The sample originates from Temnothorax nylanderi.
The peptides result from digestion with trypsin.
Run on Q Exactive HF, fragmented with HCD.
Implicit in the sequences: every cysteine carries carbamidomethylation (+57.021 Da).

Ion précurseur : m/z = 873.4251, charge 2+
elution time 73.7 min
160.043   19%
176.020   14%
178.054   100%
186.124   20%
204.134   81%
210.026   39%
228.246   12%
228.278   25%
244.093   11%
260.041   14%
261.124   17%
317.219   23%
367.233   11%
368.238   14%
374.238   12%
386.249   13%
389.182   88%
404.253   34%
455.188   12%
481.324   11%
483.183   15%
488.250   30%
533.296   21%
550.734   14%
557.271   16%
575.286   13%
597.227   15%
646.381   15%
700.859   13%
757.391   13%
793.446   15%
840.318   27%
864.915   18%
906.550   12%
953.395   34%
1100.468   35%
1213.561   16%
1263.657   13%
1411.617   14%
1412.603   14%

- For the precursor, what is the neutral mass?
  Multiplying (m/z − 1.00728) by 2 gives a neutral mass of 1744.836 Da.

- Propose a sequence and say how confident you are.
  TEDHNNEIFLESIGK (prob. 99%)

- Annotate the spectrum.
  y2-H2O (186.12), y2 (204.13), int NE (244.09), y3 (317.22), y4 (404.25), a4 (455.19), b4 (483.18), y5 (533.30), b9²⁺ (550.73), b5 (597.23), y6 (646.38), y12²⁺ (700.86), y7 (793.45), b7 (840.32), precursor-NH3²⁺ (864.92), b8 (953.40), b9 (1100.47), b10 (1213.56), y11 (1263.66), b12-H2O (1411.62), b12-NH3 (1412.60)